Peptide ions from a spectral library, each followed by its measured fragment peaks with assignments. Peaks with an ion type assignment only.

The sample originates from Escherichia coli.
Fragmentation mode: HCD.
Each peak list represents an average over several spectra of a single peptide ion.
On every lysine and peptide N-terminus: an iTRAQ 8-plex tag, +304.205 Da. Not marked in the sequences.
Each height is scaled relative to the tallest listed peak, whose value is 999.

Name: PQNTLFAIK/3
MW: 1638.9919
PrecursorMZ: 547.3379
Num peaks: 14
101.072 102 immonium Q
282.706 54 y2^2
305.212 336 intact tag
451.319 999 y1
530.327 218 b2
531.323 81 b2 isotope
564.406 320 y2
644.370 142 b3
727.409 158 b4-H2O
745.419 220 b4
782.511 155 y4
858.503 156 b5
1005.580 41 b6
1076.602 43 b7
Reliability: high, 99%

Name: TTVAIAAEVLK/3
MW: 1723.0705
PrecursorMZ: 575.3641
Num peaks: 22
102.056 348 immonium E
256.167 57 AIA internal
272.124 112 AAE internal
305.210 394 intact tag
388.245 59 y4-NH3^2
406.260 78 b1
440.280 224 y10^3
451.317 999 y1
452.326 170 y1 isotope
489.297 104 b2-H2O
507.306 228 b2
564.404 573 y2
588.369 60 b3-H2O
606.378 411 b3
607.374 107 b3 isotope
663.471 145 y3
677.415 919 b4
790.500 340 b5
861.536 219 b6
863.550 92 y5
932.569 126 b7
1061.617 139 b8
Reliability: high, 99%